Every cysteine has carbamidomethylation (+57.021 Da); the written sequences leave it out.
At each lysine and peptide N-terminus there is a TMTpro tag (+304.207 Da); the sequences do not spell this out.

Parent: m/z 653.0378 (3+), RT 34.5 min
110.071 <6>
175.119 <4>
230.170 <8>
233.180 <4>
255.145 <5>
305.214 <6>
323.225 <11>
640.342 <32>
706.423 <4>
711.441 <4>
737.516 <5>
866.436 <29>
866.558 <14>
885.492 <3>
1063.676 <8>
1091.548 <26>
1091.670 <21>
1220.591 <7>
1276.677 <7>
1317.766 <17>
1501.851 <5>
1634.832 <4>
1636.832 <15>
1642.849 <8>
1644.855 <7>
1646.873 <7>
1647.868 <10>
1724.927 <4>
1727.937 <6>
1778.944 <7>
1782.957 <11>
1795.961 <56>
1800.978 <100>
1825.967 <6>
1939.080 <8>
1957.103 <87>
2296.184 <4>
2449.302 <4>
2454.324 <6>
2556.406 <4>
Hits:
1) KEPQPEPSPSPR (99%)
Mods: only the fixed ones
Monoisotopic mass: 1956.0926 Da
Bonds covered: 6 of 11
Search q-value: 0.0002
Protein: Isoform B of Potassium voltage-gated channel subfamily KQT member 2 (Kcnq2, O88943-2)
Location: 407-418
Taxon: Rattus norvegicus
Observed mass: 1956.092 Da
Annotated peaks: 175.119 [y1]; 255.145 [y2-17]; 305.214 [whole tag]; 640.342 [y6]; 737.516 [b1]; 866.436 [y8]; 866.558 [b2]; 1063.676 [a4]; 1091.548 [y10]; 1091.670 [b4]; 1220.591 [y11]; 1317.766 [b6]; 1501.851 [b8]; 1957.103 [precursor]

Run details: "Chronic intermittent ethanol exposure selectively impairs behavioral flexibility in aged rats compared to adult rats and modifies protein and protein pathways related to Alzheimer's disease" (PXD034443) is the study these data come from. Species: Rattus norvegicus. The sample: material: hippocampus; time: young adult (8 weeks old at start); tmt mix: ethanol gavage and water gavage rats; fraction: 1. Peptides were generated by digestion with trypsin. MS/MS acquired on Q Exactive HF.